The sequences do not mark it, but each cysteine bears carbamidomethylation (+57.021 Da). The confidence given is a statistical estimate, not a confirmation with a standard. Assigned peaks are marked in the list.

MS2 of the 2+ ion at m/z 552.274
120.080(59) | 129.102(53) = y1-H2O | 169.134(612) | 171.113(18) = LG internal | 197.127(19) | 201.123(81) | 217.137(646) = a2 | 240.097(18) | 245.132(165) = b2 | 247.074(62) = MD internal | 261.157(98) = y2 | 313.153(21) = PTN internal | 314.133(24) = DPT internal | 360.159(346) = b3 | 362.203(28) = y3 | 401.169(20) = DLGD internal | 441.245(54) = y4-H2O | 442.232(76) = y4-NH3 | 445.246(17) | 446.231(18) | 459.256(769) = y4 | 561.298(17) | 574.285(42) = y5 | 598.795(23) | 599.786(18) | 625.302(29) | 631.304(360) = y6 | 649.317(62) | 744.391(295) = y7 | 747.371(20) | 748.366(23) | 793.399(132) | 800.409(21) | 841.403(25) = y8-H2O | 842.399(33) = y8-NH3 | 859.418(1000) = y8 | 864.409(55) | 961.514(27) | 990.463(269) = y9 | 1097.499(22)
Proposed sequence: LMDLGDPTNK
Match probability: 99%
Not ruled out: none found
Elemental formula: C46H78N12O17S; Intensity explained: 78%; Bonds covered: 8 of 9; Stretches of unproven order: N9-K10

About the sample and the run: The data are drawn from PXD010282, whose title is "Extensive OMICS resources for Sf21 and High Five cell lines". The study covers Spodoptera frugiperda and Trichoplusia ni. Recorded for this sample: strain: High Five; material: cells; extract: tryptic peptides, high pH reversed-phase prefractionated; method: MaxQuant Andromeda peak list, HCD FTMS. The protease here was trypsin. The peak lists were processed by MaxQuant, which moves fragments of known charge to their 1+ m/z.